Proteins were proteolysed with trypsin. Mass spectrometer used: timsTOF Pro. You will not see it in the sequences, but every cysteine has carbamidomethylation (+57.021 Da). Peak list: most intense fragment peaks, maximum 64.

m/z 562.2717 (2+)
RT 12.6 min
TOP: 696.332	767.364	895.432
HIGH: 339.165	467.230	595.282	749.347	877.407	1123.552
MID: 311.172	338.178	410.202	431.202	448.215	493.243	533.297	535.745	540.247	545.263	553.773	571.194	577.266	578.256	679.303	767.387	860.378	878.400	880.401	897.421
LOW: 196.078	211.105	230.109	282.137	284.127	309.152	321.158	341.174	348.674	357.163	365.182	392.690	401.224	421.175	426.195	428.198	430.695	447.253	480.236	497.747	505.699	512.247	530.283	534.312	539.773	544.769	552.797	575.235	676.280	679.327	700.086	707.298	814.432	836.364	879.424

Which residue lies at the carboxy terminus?
Arginine, R.

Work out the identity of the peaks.
767.364  y_6
696.332  y_5
895.432  y_7
877.407  y_7-18
595.282  y_4
339.165  b_3-18
749.347  y_6-18
467.230  y_3
878.400  y_7-17
338.178  y_2
410.202  b_4-18
578.256  y_4-17
448.215  y_7^2
679.303  y_5-17
577.266  y_4-18
497.747  y_8^2
211.105  b_2-18
321.158  y_2-17
348.674  y_5^2

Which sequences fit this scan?
EVQATQEYR (very strong, 99%)

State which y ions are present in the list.
y2, y3, y4, y5, y6, y7 and y8.

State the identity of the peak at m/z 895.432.
At m/z 895.432 the ion is y_7, which denotes the last 7 residues (QATQEYR), charge 1+.

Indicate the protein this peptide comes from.
DUF4112 domain-containing protein (CCNA_02461, A0A0H3CAQ1), residues 127 to 135.

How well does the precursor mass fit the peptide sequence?
The calculated m/z equals 562.2726; accordingly, the error equals -1.5 ppm.